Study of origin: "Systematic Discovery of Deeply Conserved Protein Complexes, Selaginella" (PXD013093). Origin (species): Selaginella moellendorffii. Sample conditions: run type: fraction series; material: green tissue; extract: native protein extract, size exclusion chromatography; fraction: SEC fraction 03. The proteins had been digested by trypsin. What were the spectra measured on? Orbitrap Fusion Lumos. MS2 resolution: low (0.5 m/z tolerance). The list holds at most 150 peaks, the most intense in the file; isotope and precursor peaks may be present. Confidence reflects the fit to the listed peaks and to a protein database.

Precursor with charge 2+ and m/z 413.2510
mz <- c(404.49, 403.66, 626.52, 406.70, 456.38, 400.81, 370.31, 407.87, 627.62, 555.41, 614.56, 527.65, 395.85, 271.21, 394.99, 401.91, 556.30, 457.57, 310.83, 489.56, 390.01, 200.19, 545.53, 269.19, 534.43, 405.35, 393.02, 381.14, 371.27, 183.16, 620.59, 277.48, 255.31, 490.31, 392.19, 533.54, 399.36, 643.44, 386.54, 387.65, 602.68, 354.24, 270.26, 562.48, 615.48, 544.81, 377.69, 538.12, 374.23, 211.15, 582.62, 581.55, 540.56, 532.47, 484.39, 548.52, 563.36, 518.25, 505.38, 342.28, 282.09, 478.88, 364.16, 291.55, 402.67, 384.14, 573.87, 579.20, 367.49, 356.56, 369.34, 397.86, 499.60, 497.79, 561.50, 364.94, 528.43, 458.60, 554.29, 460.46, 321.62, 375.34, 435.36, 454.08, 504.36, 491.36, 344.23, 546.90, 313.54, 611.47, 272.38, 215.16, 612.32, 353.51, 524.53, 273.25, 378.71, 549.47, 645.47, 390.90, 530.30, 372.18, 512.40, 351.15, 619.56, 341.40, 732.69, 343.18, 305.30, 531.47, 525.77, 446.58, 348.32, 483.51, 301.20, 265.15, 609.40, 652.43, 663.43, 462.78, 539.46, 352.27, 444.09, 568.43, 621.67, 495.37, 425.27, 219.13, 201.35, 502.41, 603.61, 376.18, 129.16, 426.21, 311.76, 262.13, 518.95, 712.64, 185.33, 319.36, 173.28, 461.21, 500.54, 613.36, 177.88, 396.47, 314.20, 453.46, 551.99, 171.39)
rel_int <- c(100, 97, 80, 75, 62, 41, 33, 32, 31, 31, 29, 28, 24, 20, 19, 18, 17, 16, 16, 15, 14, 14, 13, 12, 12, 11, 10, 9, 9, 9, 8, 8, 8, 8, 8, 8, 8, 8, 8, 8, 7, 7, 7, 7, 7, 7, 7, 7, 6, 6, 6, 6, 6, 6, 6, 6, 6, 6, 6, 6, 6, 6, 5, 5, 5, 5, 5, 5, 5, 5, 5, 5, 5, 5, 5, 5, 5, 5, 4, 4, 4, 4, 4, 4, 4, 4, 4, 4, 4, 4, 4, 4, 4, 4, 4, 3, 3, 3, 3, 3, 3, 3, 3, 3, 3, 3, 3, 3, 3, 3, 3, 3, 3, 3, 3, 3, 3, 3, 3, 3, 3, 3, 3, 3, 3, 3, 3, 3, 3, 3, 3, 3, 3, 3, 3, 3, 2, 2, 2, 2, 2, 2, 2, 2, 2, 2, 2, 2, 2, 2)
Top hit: AQAVPIAR - highly likely, 85%; or none of these - less likely, 15%
Elemental formula: C36H64N12O10
Calculated mass: 824.4868 Da
Mass error: +0.7 ppm
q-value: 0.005
Observed mass: 824.487 Da
Residues whose order the peaks leave open: A1-Q2, P5-R8
Fragment annotation: 404.49 (p-H2O²⁺); 626.52 (y6); 456.38 (y4); 370.31 (b4); 627.62 (y6 13C); 555.41 (y5); 271.21 (b3); 457.57 (y4 13C); 200.19 (b2); 371.27 (b4 13C); 183.16 (b2-NH3)